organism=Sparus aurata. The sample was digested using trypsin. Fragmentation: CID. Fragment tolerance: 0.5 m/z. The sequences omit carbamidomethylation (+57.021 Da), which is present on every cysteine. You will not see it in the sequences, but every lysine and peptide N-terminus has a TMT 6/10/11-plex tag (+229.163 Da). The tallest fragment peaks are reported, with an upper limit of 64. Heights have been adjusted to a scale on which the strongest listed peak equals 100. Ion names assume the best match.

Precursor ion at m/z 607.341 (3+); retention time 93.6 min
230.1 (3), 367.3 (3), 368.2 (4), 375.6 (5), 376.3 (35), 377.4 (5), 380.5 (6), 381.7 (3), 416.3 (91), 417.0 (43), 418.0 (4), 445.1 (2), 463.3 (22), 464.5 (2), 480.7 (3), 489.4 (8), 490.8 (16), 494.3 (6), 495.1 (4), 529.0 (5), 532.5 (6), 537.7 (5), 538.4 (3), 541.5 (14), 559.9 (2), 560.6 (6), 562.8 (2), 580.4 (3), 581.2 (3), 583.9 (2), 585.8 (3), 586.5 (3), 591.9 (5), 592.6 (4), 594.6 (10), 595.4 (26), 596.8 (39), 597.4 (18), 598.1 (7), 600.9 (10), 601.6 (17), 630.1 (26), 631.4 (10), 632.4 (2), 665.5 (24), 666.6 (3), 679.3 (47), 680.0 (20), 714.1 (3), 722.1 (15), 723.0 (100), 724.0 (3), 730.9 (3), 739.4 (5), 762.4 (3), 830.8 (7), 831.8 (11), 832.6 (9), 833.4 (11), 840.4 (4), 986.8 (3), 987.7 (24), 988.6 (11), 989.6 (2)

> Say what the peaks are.
376.3 y1 +K | 463.3 y2 +S | 739.4 y4 +EF | 840.4 y5 +T | 987.7 y6 +F | 494.3 y6^2+ | 367.3 b1 +H | 762.4 b6 | 833.4 b7 +A | 417.0 b7^2+ | 490.8 b8^2+ +F | 541.5 b9^2+ +T | 723.0 b12^2+ +EFS | 596.8 b10-H2O^2+ | 679.3 b11^2+ or y11^2+ | 601.6 prec-H2O^3+ | 377.4 y1 13C | 464.5 y2 13C | 988.6 y6 13C

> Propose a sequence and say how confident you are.
HPGAAVAFTEFSK - very strong, 99%

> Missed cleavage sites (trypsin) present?
Missed sites: 0.

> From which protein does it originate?
High mobility group protein B2 (HMGB2, A0A671UQI4), residues 30 to 42.